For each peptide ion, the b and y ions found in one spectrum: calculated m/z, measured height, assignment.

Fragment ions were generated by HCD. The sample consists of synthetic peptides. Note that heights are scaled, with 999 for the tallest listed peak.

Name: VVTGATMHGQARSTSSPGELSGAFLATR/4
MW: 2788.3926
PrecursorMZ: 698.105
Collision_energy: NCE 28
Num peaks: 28
175.119 185 y1
199.144 271 b2
347.204 306 y3
460.288 354 y4
529.298 45 b6
607.356 484 y5
660.339 47 b7
678.393 173 y6
699.351 804 b14^2+
728.355 71 b23^3+
735.415 621 y7
742.867 78 b15^2+
777.378 131 b24^3+
786.383 203 b16^2+
797.397 88 b8
822.447 743 y8
834.910 49 b17^2+
854.419 114 b9
863.420 217 b18^2+
864.426 417 y26^3+
872.434 61 b27^3+
897.449 63 y27^3+
927.942 999 b19^2+
935.531 121 y9
984.484 194 b20^2+
997.008 61 y20^2+
1056.511 76 b22^2+
1092.029 134 b23^2+

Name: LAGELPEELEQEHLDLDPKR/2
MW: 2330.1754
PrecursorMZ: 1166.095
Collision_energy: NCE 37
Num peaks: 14
175.119 241 y1
185.128 91 b2
242.150 108 b3
371.193 177 b4
400.267 999 y3
628.378 184 y5
743.405 57 y6
811.413 47 y13^2+
856.489 61 y7
993.548 96 y8
1122.590 96 y9
1250.649 73 y10
1379.691 57 y11
1847.913 88 y15

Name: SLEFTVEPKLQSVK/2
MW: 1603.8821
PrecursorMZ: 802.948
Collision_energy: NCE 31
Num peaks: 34
147.113 155 y1
201.123 730 b2
246.181 63 y2
330.166 653 b3
333.213 121 y3
400.255 37 y7^2+
461.272 97 y4
464.777 7 y8^2+
477.234 165 b4
514.311 45 y9^2+
564.835 173 y10^2+
574.356 113 y5
578.282 109 b5
636.845 5 b11^2+
638.369 387 y11^2+
677.350 31 b6
680.361 10 b12^2+
702.451 42 y6
702.890 333 y12^2+
729.896 3 b13^2+
759.432 38 y13^2+
799.504 999 y7
806.393 35 b7
903.446 4 b8
928.546 479 y8
1027.615 387 y9
1031.541 7 b9
1128.662 413 y10
1144.625 23 b10
1272.683 23 b11
1275.731 225 y11
1359.715 21 b12
1404.773 96 y12
1458.784 13 b13

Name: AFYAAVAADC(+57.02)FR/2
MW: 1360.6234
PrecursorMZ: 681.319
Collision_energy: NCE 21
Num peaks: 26
175.119 38 y1
219.113 183 b2
322.187 37 y2
370.163 2 y6^2+
382.176 344 b3
419.697 5 y7^2+
453.213 291 b4
455.216 13 y8^2+
482.218 83 y3
490.735 8 y9^2+
524.250 479 b5
572.266 190 y10^2+
597.245 278 y4
623.319 366 b6
645.800 11 y11^2+
668.282 592 y5
694.356 191 b7
739.319 999 y6
765.393 68 b8
838.388 527 y7
880.420 11 b9
909.425 378 y8
980.462 221 y9
1040.451 6 b10
1143.525 100 y10
1187.519 3 b11